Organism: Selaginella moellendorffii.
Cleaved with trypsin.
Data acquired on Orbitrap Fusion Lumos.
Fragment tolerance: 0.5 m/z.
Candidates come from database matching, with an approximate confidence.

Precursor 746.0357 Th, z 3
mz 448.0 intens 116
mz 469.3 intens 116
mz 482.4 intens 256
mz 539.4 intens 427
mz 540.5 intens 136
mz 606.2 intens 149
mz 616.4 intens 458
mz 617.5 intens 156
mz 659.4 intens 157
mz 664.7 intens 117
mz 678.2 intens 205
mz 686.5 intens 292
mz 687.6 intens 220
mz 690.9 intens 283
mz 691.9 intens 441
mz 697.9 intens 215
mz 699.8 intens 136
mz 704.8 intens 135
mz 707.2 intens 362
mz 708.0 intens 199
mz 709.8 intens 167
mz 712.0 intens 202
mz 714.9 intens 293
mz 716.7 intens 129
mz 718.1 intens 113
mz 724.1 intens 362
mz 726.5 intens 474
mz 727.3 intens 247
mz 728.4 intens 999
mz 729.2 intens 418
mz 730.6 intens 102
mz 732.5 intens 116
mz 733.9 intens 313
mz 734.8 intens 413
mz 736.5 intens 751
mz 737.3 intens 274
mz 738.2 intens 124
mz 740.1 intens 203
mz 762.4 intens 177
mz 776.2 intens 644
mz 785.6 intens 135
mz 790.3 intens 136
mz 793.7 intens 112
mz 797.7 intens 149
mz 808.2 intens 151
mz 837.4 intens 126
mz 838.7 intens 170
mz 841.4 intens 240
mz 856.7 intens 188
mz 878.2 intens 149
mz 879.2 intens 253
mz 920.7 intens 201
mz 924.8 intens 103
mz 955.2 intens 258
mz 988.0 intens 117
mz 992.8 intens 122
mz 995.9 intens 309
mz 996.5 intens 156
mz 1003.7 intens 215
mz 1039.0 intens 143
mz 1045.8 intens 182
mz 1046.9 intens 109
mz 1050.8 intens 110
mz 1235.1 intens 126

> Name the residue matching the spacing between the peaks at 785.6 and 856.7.
The gap equals 71.1 and corresponds to alanine (A), which has a residue mass of 71.0.

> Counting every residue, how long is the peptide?
Residue count: 22.

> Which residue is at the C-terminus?
That is lysine (K).

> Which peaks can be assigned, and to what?
y4 482.4, y5 539.4, y6 686.5, y7 785.6, y8 856.7, y9 1003.7, y12^2 659.4, y13^2 724.1, y14^2 797.7, b9 790.3, b14^2 690.9, b15^2 726.5, b16^2 776.2, b18^2 878.2, b21^2 1045.8, y5 M+1 540.5

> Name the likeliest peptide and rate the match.
SAGLGGLSFEEGQFAVFGYATK - 0.99

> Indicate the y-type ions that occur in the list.
y4, y5, y6, y7, y8, y9, y12, y13 and y14.